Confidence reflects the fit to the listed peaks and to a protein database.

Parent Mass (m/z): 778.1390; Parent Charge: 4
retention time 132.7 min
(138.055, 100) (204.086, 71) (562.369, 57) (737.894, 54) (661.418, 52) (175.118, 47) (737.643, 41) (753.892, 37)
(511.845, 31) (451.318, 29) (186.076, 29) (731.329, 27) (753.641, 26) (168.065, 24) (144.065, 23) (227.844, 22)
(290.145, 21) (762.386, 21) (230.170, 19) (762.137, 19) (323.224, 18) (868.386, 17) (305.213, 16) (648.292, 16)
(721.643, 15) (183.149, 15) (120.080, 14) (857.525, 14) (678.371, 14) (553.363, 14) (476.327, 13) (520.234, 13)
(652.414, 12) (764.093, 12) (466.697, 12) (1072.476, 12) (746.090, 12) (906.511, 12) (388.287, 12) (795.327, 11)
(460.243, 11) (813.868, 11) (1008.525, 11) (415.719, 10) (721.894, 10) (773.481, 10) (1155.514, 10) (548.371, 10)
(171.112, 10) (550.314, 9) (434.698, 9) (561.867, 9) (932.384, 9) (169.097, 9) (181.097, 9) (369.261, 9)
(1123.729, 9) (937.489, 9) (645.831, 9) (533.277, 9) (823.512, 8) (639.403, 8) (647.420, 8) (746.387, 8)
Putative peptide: (tmtpro)-K(tmtpro)LTATPTPLGGM(ox)T(ph)GFHM(ox)QTEDR
Probability correct: 0.65
Other possibilities: (tmtpro)-K(tmtpro)LTATPT(ph)PLGGM(ox)TGFHM(ox)QTEDR (0.30)
The site of the modification is ambiguous.
Protein match: Splicing factor 3B subunit 1 (SF3B1, O75533) | Residues: 430-451 | Taxon: Homo sapiens | Precursor neutral mass: 3108.527 Da
Assigned peaks (top candidate):
immonium F: 120.080
y1: 175.118
y2: 290.145
cleaved tag: 305.213
b1++: 369.261
y7-CH4SO++: 434.698
y7++: 466.697
b3++: 476.327
b4++: 511.845
y4: 520.234
b5-H2O++: 553.363
b5++: 562.369
y5: 648.292
b7-H2O++: 652.414
b7++: 661.418
y6-CH4SO: 731.329
precursor-H3PO4++++: 753.641
precursor-H3PO4++++ M+1: 753.892
precursor-CH4SO++++: 762.137
precursor-CH4SO++++ M+1: 762.386
y6: 795.327
b11++: 823.512
y7-CH4SO: 868.386
y7: 932.384
y9-CH4SO: 1072.476
b5: 1123.729

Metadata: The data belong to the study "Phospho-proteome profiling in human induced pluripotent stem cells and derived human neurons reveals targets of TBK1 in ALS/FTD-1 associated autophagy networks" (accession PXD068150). Source species: Homo sapiens. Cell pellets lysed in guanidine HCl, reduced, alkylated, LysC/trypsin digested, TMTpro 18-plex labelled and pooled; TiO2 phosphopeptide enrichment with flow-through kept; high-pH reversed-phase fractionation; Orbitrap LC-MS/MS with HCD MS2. The sample: method: TMTpro 18-plex, Orbitrap HCD MS2. Peptides were generated by digestion with trypsin. The fragmentation method was HCD.